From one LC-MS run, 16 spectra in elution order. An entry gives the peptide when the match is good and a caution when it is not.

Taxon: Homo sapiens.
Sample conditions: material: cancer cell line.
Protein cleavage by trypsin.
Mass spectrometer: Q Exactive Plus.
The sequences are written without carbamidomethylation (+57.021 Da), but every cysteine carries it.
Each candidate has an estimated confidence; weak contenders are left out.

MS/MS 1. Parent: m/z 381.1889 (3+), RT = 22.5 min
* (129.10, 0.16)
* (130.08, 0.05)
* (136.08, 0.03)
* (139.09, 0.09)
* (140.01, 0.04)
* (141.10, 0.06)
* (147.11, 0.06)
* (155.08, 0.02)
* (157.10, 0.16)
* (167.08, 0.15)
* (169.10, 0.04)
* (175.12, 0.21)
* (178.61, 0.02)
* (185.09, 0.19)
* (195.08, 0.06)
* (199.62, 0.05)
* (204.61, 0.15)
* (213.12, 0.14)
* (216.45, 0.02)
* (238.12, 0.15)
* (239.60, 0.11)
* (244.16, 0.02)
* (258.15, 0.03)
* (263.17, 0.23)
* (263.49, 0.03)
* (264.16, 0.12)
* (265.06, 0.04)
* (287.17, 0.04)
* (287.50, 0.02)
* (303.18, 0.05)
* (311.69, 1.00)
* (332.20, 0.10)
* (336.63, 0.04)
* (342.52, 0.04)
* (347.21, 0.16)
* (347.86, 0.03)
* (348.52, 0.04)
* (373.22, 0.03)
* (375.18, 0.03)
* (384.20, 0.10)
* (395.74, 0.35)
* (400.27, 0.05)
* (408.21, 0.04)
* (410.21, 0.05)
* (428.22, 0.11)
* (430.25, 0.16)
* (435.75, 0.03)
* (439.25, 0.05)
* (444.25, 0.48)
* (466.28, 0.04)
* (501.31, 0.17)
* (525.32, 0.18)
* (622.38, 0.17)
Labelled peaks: 141.10 is PA-CO internal | 157.10 is a(2) | 167.08 is b(2)-H2O | 169.10 is PA internal | 175.12 is y(1) | 185.09 is b(2) | 263.17 is y(4)++ | 264.16 is y(7)+++ | 265.06 is PS(+79.97) internal | 303.18 is y(5)-NH3++ | 311.69 is y(5)++ | 347.21 is y(6)++ | 375.18 is parent-H2O+++ | 395.74 is y(7)++ | 430.25 is y(8)-H3PO4++ | 525.32 is y(4) | 622.38 is y(5)
Sequences that fit:
#1 SPS(+79.97)PAPPPRR (prob. 0.55)
#2 S(+79.97)PSPAPPPRR (prob. 0.45)
From protein: Serine/arginine repetitive matrix protein 1 (SRRM1, Q8IYB3) | Taxon: Homo sapiens | Precursor neutral mass: 1140.545 Da

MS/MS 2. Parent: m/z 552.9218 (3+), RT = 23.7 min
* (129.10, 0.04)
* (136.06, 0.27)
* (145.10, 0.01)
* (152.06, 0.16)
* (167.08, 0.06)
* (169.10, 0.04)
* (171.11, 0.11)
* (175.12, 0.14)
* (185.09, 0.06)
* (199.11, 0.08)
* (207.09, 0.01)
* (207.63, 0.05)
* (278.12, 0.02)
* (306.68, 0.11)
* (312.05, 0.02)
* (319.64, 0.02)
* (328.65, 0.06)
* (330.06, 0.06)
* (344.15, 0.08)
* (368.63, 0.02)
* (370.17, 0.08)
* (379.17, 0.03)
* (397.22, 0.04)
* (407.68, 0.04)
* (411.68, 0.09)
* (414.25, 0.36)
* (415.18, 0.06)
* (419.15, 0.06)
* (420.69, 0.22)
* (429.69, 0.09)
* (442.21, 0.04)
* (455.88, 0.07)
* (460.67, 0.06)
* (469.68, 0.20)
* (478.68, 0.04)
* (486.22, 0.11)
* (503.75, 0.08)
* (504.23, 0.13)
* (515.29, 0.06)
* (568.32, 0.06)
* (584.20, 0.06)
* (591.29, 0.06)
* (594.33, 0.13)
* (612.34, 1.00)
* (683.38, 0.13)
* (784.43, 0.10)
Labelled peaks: 169.10 is AP internal | 171.11 is PT-CO internal | 175.12 is y(1) | 199.11 is PT internal | 207.09 is b(2)-H3PO4 | 207.63 is y(4)++ | 306.68 is y(6)++ | 344.15 is b(3)-H3PO4 | 397.22 is y(4)-NH3 | 414.25 is y(4) | 415.18 is b(4)-H3PO4 | 478.68 is b(9)-H2O++ | 486.22 is b(5)-H3PO4 | 515.29 is y(5) | 584.20 is b(5) | 594.33 is y(6)-H2O | 612.34 is y(6) | 683.38 is y(7) | 784.43 is y(8)
Sequences that fit:
#1 S(+79.97)HHAASTTTAPTPAAR (prob. 0.98)
Explained intensity: 56% | Bonds covered: 7 of 15 | From protein: E3 ubiquitin-protein ligase HUWE1 (HUWE1, Q7Z6Z7) | Taxon: Homo sapiens | Precursor neutral mass: 1655.744 Da | Order taken from the database: S1-A5, S6-T8, P13-A15

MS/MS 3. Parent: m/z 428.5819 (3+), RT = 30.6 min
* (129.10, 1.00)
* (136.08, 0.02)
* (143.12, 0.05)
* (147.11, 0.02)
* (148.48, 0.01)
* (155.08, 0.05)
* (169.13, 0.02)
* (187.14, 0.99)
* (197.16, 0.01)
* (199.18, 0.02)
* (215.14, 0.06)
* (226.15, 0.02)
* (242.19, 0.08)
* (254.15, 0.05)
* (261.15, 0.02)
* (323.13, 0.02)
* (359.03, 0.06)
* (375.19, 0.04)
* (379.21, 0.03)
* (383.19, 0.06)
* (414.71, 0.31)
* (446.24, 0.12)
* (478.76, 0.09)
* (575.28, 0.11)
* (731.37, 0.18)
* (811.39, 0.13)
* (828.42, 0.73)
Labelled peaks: none
Sequences that fit: unknown
Precursor neutral mass: 1282.724 Da

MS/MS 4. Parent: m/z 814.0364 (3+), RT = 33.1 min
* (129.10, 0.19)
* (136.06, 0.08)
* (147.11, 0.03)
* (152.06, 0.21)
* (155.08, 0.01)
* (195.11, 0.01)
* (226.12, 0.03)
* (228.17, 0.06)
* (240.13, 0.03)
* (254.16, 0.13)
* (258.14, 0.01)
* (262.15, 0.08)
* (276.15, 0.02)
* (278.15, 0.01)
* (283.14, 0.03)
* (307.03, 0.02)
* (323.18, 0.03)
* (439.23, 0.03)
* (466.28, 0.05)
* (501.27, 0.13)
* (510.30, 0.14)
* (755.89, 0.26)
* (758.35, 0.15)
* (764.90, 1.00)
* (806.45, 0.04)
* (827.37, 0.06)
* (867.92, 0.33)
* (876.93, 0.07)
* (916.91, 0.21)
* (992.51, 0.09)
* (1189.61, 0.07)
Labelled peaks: 129.10 is y(1)-H2O | 147.11 is y(1) | 228.17 is b(2) | 258.14 is y(2)-H2O | 276.15 is y(2) | 501.27 is y(4) | 510.30 is b(5)-H3PO4 | 758.35 is y(6) | 827.37 is y(7)-H3PO4 | 867.92 is y(17)-H3PO4++ | 916.91 is y(17)++
Sequences that fit:
#1 VKAQT(+79.97)PPGPSLSGSKS(+79.97)PCPQEK (prob. 0.75)
#2 VKAQT(+79.97)PPGPSLSGS(+79.97)KSPCPQEK (prob. 0.05)
Precursor neutral mass: 2439.087 Da

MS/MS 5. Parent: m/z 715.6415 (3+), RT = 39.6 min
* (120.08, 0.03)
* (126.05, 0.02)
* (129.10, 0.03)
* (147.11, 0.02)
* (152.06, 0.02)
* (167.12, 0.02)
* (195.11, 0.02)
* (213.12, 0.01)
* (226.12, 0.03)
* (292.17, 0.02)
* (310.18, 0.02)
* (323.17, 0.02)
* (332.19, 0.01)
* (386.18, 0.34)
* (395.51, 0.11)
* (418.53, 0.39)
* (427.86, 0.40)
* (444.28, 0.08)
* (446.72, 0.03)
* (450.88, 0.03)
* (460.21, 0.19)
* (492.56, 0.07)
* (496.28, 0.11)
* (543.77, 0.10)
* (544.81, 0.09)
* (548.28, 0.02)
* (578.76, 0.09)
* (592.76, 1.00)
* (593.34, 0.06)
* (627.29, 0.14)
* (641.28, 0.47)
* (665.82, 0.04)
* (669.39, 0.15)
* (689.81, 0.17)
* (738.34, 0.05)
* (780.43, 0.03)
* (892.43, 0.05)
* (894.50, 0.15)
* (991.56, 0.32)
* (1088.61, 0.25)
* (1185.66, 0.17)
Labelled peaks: none
Sequences that fit: unknown
Precursor neutral mass: 2143.903 Da

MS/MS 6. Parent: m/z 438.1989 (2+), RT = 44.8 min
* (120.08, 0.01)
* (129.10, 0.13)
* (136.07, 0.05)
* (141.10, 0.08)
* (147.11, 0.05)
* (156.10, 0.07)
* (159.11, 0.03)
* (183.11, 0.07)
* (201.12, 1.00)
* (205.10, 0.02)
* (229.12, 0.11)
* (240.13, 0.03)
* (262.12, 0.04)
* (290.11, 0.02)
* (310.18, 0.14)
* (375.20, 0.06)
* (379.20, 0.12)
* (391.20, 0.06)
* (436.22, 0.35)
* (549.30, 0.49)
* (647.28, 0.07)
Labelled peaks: 129.10 is y(1)-H2O | 147.11 is y(1) | 201.12 is a(2) | 229.12 is b(2) | 310.18 is y(2) | 379.20 is y(3)-H3PO4 | 436.22 is y(4)-H3PO4 | 549.30 is y(5)-H3PO4 | 647.28 is y(5)
Sequences that fit:
#1 DIIGS(+79.97)YK (prob. 0.95)
Explained intensity: 82% | Bonds covered: 3 of 6 | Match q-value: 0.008 | From protein: TBC1 domain family member 2B (TBC1D2B, Q9UPU7) | Taxon: Homo sapiens | Precursor neutral mass: 874.383 Da | Order taken from the database: D1-I2, I3-S5

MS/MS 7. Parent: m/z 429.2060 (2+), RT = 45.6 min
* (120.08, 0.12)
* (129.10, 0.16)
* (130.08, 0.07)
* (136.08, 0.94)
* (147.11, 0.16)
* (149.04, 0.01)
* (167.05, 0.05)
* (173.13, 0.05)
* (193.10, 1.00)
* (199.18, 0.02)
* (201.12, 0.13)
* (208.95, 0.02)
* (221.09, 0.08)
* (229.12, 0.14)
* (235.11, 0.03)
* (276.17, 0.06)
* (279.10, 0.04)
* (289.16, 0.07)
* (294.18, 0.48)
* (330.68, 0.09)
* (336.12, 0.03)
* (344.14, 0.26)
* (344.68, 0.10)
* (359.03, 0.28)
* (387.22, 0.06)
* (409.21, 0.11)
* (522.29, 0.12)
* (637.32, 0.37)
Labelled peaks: 120.08 is immonium F | 129.10 is y(1)-H2O | 130.08 is y(1)-NH3 | 136.08 is immonium Y | 147.11 is y(1) | 193.10 is YG-CO internal | 201.12 is a(2) | 221.09 is YG internal | 229.12 is b(2) | 276.17 is y(2)-H2O | 294.18 is y(2) | 336.12 is YGD internal | 409.21 is y(3)
Sequences that fit:
#1 DLYGDFK (prob. 0.60)
Precursor neutral mass: 856.397 Da

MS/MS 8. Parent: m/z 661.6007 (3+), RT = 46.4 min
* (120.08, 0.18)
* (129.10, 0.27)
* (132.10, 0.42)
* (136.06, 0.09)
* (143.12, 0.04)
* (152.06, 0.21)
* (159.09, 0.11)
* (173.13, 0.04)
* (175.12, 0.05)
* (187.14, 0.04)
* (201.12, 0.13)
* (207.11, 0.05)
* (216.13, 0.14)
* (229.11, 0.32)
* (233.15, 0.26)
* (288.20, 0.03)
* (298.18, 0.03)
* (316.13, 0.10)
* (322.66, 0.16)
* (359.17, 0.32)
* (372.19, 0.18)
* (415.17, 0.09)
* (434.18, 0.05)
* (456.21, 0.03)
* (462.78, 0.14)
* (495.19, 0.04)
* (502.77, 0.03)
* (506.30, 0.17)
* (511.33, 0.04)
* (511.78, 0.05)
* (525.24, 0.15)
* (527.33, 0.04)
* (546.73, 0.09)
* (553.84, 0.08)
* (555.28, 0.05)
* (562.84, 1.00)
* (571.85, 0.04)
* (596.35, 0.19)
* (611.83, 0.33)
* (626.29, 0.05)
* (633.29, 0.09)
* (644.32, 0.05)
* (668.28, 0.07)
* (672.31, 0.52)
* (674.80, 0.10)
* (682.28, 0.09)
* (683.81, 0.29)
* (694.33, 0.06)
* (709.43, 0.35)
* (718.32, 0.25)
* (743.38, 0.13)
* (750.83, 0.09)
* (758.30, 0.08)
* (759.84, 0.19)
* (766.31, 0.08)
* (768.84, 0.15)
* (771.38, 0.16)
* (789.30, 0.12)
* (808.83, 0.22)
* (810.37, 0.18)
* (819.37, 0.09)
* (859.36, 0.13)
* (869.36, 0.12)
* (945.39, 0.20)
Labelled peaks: 120.08 is immonium F | 132.10 is y(1) | 233.15 is y(2) | 359.17 is b(3) | 525.24 is b(5)-H3PO4 | 672.31 is b(6)-H3PO4 | 682.28 is b(13)-H3PO4++ | 771.38 is b(7)-H3PO4 | 869.36 is b(7)
Sequences that fit:
#1 DSRPS(+79.97)FVGS(+79.97)SSGHTSTTL (prob. 0.30)
#2 DSRPS(+79.97)FVGSS(+79.97)SGHTSTTL (prob. 0.25)
#3 DSRPS(+79.97)FVGSSS(+79.97)GHTSTTL (prob. 0.25)
#4 DSRPS(+79.97)FVGSSSGHTS(+79.97)TTL (prob. 0.05)
From protein: C-X-C chemokine receptor type 2 (CXCR2, P25025) | Taxon: Homo sapiens | Precursor neutral mass: 1981.780 Da

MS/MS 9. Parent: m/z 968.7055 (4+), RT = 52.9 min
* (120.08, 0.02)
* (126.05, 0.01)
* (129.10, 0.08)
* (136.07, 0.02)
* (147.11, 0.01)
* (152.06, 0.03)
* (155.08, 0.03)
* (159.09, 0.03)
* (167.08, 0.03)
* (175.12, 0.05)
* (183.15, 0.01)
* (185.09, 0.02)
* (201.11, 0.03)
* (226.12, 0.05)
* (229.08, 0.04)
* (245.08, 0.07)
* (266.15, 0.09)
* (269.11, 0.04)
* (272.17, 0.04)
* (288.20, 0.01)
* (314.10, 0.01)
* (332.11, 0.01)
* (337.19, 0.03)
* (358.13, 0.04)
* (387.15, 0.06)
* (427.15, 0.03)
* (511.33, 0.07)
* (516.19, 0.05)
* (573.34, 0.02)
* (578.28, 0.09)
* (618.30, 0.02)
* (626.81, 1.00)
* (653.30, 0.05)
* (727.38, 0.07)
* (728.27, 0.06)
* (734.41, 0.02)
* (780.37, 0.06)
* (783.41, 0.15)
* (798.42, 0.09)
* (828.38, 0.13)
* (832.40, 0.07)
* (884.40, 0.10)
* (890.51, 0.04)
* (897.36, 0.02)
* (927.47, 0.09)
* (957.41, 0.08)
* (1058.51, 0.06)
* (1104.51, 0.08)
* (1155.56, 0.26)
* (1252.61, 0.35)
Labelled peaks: none
Sequences that fit: unknown
Precursor neutral mass: 3870.793 Da

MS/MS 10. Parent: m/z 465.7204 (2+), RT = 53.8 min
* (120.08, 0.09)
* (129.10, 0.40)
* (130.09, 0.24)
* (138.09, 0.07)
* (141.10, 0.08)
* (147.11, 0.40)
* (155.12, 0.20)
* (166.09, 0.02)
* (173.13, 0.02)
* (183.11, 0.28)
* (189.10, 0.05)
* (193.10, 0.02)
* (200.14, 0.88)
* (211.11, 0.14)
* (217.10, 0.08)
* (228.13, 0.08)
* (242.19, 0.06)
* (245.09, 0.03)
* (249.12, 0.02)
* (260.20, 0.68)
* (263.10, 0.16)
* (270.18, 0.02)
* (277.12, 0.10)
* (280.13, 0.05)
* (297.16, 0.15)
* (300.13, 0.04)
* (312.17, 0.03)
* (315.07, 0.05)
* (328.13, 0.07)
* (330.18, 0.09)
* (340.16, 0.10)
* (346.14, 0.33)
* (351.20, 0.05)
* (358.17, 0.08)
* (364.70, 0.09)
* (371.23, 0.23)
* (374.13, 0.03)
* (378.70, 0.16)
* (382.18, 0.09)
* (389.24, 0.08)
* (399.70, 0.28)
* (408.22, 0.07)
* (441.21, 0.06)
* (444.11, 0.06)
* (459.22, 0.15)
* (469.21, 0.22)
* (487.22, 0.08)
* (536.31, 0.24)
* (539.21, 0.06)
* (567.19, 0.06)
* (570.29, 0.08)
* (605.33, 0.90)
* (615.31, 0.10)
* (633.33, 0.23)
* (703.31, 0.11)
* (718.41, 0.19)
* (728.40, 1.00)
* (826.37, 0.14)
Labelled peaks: 120.08 is immonium F | 129.10 is y(1)-H2O | 130.09 is y(1)-NH3 | 147.11 is y(1) | 200.14 is a(2) | 211.11 is b(2)-NH3 | 228.13 is b(2) | 242.19 is y(2)-H2O | 249.12 is FE-CO internal | 260.20 is y(2) | 277.12 is FE internal | 297.16 is b(3)-H3PO4 | 315.07 is S(+79.97)F internal | 371.23 is y(3)-H2O | 389.24 is y(3) | 444.11 is S(+79.97)FE internal | 536.31 is y(4) | 605.33 is y(5)-H3PO4 | 703.31 is y(5) | 718.41 is y(6)-H3PO4
Sequences that fit:
#1 NLS(+79.97)FEIK (prob. 0.98)
Explained intensity: 52% | Bonds covered: 5 of 6 | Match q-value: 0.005 | From protein: Tyrosine-protein phosphatase non-receptor type 12 (PTPN12, Q05209) | Taxon: Homo sapiens | Precursor neutral mass: 929.426 Da | Order taken from the database: N1-L2

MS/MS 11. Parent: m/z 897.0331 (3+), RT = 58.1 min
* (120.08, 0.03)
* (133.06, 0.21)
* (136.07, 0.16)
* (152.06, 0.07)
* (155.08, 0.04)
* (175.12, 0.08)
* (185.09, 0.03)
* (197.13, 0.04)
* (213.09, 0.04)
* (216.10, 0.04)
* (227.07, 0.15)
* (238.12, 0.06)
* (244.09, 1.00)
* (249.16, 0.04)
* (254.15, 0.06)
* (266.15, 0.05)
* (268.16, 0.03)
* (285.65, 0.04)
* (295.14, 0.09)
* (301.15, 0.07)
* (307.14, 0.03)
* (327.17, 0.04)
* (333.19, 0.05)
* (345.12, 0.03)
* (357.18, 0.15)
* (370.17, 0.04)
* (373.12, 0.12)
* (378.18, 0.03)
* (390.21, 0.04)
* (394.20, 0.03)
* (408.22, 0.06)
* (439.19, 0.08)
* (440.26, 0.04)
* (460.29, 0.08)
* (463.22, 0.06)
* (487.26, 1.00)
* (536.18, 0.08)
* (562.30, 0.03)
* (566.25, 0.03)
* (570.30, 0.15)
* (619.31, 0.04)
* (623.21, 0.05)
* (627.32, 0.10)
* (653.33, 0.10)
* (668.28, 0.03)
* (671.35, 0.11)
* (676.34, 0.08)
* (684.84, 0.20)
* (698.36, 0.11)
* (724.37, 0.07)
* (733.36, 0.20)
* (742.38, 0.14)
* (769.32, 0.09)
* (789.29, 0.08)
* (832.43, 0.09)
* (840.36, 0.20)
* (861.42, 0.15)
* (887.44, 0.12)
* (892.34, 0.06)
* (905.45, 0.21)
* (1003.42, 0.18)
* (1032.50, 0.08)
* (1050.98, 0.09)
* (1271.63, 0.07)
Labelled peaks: 136.07 is immonium Y | 155.08 is PG internal | 175.12 is y(1) | 185.09 is PD-CO internal | 213.09 is PD internal | 216.10 is a(2) | 227.07 is b(2)-NH3 | 244.09 is b(2) | 285.65 is y(6)-H3PO4++ | 333.19 is y(3) | 357.18 is b(3) | 373.12 is PDC internal | 390.21 is y(4) | 487.26 is y(5) | 536.18 is PDCY internal | 570.30 is y(6)-H3PO4 | 623.21 is PDCYS internal | 668.28 is y(6) | 671.35 is y(7)-H3PO4 | 742.38 is y(8)-H3PO4 | 769.32 is y(7) | 840.36 is y(8) | 892.34 is b(7) | 905.45 is y(9)-H3PO4 | 1003.42 is y(9)
Sequences that fit:
#1 DQLPDCYSTT(+79.97)PGGTLYATT(+79.97)PGGTR (prob. 0.60)
#2 DQLPDCYST(+79.97)TPGGTLYATT(+79.97)PGGTR (prob. 0.15)
#3 DQLPDCYS(+79.97)TTPGGTLYATT(+79.97)PGGTR (prob. 0.10)
From protein: Eukaryotic translation initiation factor 4E-binding protein 3 (EIF4EBP3, O60516) | Taxon: Homo sapiens | Precursor neutral mass: 2688.077 Da

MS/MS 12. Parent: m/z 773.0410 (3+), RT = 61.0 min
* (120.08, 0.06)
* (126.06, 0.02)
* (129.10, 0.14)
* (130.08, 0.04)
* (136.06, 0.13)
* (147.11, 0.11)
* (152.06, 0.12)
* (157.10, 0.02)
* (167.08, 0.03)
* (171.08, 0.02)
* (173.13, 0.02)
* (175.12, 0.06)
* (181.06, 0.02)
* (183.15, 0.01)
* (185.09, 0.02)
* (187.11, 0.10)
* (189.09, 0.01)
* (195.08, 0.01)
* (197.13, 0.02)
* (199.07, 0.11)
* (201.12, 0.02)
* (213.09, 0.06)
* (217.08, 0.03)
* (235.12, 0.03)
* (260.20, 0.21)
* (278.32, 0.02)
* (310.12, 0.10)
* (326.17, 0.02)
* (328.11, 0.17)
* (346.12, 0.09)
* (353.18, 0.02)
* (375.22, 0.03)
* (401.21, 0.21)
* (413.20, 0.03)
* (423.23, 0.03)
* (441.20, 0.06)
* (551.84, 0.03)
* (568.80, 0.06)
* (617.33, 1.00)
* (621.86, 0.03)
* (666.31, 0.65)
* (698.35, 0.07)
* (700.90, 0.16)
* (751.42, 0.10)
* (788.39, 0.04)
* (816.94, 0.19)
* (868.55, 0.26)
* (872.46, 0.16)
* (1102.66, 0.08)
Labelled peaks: 129.10 is y(1)-H2O | 130.08 is y(1)-NH3 | 147.11 is y(1) | 189.09 is a(2) | 199.07 is b(2)-H2O | 217.08 is b(2) | 260.20 is y(2) | 328.11 is b(3)-H2O | 346.12 is b(3) | 375.22 is y(3) | 441.20 is b(4)-H2O | 551.84 is y(10)++ | 621.86 is y(12)-H3PO4++ | 700.90 is y(14)-H3PO4++ | 751.42 is y(15)-H3PO4++ | 816.94 is y(16)-H3PO4++ | 868.55 is y(8) | 1102.66 is y(10)
Sequences that fit:
#1 ESELQMTSAAS(+79.97)PHPGLLLDLK (prob. 0.95)
Explained intensity: 37% | Bonds covered: 7 of 20 | From protein: Zinc finger protein 106 (ZNF106, Q9H2Y7) | Taxon: Homo sapiens | Precursor neutral mass: 2316.101 Da | Order taken from the database: E1-S2, L4-S11, P12-H13, P14-L18

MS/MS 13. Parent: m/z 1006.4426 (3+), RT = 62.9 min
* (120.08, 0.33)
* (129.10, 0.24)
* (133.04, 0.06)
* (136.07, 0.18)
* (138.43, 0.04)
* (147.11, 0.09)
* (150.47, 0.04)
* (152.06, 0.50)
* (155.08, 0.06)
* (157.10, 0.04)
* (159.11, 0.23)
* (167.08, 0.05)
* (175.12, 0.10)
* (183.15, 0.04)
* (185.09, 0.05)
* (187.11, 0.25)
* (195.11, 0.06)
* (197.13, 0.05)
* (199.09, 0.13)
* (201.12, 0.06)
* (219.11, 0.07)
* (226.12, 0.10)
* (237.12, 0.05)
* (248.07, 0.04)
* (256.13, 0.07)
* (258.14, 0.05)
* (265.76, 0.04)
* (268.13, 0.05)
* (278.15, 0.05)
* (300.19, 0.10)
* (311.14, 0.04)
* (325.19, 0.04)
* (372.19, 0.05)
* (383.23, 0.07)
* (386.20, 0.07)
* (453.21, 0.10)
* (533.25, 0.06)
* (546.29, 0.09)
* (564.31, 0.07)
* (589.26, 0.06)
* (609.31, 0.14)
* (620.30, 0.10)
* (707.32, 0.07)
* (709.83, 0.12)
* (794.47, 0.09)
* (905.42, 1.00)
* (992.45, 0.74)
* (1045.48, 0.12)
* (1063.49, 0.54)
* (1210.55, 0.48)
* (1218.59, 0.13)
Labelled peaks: 120.08 is immonium F | 129.10 is y(1)-H2O | 133.04 is immonium C(cam) | 147.11 is y(1) | 157.10 is SP-CO internal | 159.11 is a(2) | 167.08 is SP-H2O internal | 185.09 is SP internal | 187.11 is b(2) | 201.12 is SL internal | 219.11 is FA internal | 256.13 is ASP internal | 258.14 is y(2)-NH3 | 300.19 is b(3) | 383.23 is b(4)-H2O | 386.20 is y(3)-H2O | 453.21 is y(8)++ | 533.25 is y(4) | 546.29 is b(5)-H2O | 564.31 is b(5) | 707.32 is y(6) | 905.42 is y(8) | 992.45 is y(9) | 1045.48 is y(10)-H2O | 1063.49 is y(10) | 1210.55 is y(11)
Sequences that fit:
#1 SVITYS(+79.97)PTTGTCQMSLFASPTSSEEQK (prob. 0.50)
#2 SVITYSPTTGTCQMS(+79.97)LFASPTSSEEQK (prob. 0.15)
#3 SVITYSPT(+79.97)TGTCQMSLFASPTSSEEQK (prob. 0.10)
#4 SVITYSPTT(+79.97)GTCQMSLFASPTSSEEQK (prob. 0.05)
Precursor neutral mass: 3016.306 Da

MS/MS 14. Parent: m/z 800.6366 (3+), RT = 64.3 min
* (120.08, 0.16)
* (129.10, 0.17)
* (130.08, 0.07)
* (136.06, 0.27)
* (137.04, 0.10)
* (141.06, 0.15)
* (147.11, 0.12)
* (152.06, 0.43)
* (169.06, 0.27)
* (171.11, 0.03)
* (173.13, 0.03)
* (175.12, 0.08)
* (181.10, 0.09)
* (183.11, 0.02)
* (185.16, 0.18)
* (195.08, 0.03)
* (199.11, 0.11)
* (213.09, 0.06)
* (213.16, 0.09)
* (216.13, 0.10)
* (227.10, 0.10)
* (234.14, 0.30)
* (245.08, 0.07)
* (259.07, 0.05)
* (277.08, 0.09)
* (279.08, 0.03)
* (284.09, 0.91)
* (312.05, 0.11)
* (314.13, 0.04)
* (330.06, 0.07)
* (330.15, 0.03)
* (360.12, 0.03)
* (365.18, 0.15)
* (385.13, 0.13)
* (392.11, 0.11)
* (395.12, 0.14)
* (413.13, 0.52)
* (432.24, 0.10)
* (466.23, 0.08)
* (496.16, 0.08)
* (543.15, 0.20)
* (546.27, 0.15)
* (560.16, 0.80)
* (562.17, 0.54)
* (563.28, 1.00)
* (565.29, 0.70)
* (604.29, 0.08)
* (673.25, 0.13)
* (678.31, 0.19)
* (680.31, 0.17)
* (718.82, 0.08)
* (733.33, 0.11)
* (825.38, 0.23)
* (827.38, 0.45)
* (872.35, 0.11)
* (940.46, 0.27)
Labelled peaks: none
Sequences that fit: not identified
Precursor neutral mass: 2398.888 Da

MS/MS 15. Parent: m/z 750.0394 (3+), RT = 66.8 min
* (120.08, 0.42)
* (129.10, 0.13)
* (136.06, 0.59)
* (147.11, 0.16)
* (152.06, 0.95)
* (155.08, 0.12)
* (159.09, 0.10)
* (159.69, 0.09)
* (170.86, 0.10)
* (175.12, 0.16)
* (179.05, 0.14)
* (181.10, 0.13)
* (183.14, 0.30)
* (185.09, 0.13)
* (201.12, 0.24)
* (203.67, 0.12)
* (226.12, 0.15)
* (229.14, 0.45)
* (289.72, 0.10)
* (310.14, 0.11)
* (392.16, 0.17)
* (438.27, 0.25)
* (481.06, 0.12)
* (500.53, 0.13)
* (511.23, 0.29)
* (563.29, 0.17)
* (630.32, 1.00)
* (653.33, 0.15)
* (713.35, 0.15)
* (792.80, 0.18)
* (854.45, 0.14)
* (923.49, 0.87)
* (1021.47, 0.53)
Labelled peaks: none
Sequences that fit: not identified
Precursor neutral mass: 2247.096 Da

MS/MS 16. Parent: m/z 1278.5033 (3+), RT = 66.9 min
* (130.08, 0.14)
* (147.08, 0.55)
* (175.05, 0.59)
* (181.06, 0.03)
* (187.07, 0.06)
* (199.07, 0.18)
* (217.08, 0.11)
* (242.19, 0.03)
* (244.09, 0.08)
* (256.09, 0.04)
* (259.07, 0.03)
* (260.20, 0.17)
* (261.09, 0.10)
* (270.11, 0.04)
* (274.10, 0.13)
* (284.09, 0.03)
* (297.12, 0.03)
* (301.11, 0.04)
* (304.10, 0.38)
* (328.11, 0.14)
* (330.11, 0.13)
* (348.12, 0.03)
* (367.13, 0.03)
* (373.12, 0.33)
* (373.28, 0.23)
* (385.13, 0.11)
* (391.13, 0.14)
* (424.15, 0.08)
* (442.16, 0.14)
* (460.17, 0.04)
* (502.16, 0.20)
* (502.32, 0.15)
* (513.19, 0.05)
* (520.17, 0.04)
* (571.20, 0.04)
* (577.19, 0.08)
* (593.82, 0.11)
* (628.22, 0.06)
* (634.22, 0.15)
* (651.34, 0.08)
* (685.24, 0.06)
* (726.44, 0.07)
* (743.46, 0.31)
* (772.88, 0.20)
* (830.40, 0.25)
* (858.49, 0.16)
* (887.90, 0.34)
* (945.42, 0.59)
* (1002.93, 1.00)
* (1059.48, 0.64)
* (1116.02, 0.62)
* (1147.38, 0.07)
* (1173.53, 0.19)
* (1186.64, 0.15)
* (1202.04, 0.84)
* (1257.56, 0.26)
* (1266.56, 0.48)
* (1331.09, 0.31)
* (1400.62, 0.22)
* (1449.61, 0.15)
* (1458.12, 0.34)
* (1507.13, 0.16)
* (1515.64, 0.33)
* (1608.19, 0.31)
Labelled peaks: none
Sequences that fit: no reliable match
Precursor neutral mass: 3832.488 Da